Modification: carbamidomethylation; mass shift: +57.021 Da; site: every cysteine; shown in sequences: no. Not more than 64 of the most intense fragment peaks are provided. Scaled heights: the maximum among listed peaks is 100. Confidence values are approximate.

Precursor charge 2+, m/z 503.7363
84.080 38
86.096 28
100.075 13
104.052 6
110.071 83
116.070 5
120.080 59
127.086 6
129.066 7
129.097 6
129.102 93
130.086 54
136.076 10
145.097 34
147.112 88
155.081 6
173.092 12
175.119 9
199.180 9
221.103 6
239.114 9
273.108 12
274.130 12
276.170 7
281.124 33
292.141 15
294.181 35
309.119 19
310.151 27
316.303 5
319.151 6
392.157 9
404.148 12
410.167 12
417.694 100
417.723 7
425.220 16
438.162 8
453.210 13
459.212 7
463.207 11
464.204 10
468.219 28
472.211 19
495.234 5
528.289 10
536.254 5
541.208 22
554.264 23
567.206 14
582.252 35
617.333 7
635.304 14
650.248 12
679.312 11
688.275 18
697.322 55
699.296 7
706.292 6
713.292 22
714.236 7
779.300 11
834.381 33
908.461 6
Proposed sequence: ATHE[Methyl]EMFK
Assignment confidence: high, 90%
Modifications: methylation on E4
Theoretical neutral mass: 1005.4590 Da
Error: -0.9 ppm
Matched intensity: 77%
Bonds covered: 7 of 7
Fragment annotation: 84.08 -> imm K-NH3; 104.05 -> imm M; 110.07 -> imm H; 120.08 -> imm F; 129.10 -> y1-H2O; 130.09 -> y1-NH3; 145.10 -> a2; 147.11 -> y1; 155.08 -> b2-H2O; 173.09 -> b2; 221.10 -> TH-H2O internal; 239.11 -> TH internal; 273.11 -> E[Methyl]E internal; 276.17 -> y2-H2O; 281.12 -> HE[Methyl] internal; 292.14 -> b3-H2O; 294.18 -> y2; 310.15 -> b3; 392.16 -> HE[Methyl]E-H2O internal; 404.15 -> E[Methyl]EM internal; 410.17 -> HE[Methyl]E internal; 417.69 -> y6^2+; 425.22 -> y3; 453.21 -> b4; 459.21 -> y7-H2O^2+; 468.22 -> y7^2+; 536.25 -> y4-H2O; 541.21 -> HE[Methyl]EM internal; 554.26 -> y4; 582.25 -> b5; 679.31 -> y5-H2O; 697.32 -> y5; 713.29 -> b6; 834.38 -> y6

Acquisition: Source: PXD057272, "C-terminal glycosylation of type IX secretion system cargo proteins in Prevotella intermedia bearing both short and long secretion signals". Organism: Prevotella intermedia ATCC 25611 = DSM 20706. The sample: strain: ATCC 25611; medium: brain-heart infusion and tryptic soy broth with hemin, vitamin K and cysteine; time: 24 h growth. The proteins had been digested by trypsin. Instrument | Orbitrap Fusion Lumos.